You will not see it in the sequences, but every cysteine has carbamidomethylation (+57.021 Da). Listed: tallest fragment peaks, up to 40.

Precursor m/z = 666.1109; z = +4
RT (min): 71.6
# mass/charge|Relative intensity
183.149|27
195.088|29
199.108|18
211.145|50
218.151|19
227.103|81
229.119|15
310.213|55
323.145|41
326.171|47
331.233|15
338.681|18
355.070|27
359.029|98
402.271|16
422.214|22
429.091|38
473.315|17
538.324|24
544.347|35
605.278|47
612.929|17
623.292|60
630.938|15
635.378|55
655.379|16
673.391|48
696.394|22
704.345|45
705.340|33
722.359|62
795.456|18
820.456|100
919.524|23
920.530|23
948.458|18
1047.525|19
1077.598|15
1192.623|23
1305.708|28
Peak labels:
y(2) +AK	218.151
y(3) +I	331.233
y(4) +A	402.271
y(5) +A	473.315
y(6) +A	544.347
y(7) +E	673.391
y(8) +F	820.456
y(9) +V	919.524
y(11) +SA	1077.598
y(12) +D	1192.623
y(13) +I	1305.708
b(2) +GH	195.088
b(3) +Q	323.145
b(4) +V	422.214
b(6) +NS	623.292
b(7) +V	722.359
b(9) +PE	948.458
b(10) +V	1047.525
y(7)-18	655.379
b(6)-18	605.278
b(7)-18	704.345
b(7)-17	705.340
int PL-28	183.149
int PE-28	199.108
int PL	211.145
int PE	227.103
int EV	229.119
int VPL	310.213
int VPE	326.171
int PLVID	538.324
int PEVPLV	635.378
y(9) isotope	920.530
ID: GHQVNSVPEVPLVIDSAVFEAAAIAK (confident, 99%)
PTMs: none | Formula: C120H193N31O37 | Explained intensity: 82% | Order taken from the database: G1-H2, N5-S6, P8-E9, P11-V13, S16-A17, A25-K26

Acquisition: Sample source (organism): Fusarium graminearum. Sample details: extract: stress granule-enriched fraction. The digestion used trypsin. The experiment used Q Exactive as its mass spectrometer.